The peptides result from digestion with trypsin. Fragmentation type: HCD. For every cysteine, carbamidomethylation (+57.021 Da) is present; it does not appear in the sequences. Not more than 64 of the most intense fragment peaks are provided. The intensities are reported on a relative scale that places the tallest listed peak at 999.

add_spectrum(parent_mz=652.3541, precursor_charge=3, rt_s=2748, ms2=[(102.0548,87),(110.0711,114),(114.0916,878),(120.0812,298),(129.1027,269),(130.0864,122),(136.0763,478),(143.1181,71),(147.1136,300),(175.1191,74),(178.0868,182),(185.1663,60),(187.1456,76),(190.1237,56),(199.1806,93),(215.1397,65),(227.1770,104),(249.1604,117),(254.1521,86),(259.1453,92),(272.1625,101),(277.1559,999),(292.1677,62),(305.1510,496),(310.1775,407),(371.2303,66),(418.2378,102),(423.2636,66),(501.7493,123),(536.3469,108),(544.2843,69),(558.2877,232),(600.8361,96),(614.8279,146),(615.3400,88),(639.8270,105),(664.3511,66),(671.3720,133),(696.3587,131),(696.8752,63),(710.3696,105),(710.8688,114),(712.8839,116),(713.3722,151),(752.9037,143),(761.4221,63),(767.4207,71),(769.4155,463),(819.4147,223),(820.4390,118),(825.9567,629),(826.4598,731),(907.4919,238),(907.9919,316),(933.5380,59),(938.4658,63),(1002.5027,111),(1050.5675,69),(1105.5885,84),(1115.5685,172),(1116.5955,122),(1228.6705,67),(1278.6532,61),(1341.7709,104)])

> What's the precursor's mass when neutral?
Subtract 1.00728 from the m/z and multiply the result by 3: 1954.040 Da.

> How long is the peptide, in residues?
Residues: 15.

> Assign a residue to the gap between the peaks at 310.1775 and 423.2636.
Gap 113.0861: leucine or isoleucine (L/I), residue mass 113.0841.

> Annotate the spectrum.
mz,ion
277.1559,a2
114.0916,a1
826.4598,y13++ M+1
825.9567,y13++
305.1510,b2
136.0763,immonium Y
769.4155,y12++
310.1775,y2
907.9919,y14++ M+1
147.1136,y1
129.1027,y1-H2O
907.4919,y14++
130.0864,y1-NH3
110.0711,immonium H
710.8688,b11++ M+1
536.3469,y4
710.3696,b11++
227.1770,LL internal
418.2378,b3
199.1806,LL-CO internal
544.2843,y9-H2O++
423.2636,y3
292.1677,y2-H2O

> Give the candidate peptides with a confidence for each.
(ac)-VYLLYRPGHYDILYK (confidence 99%)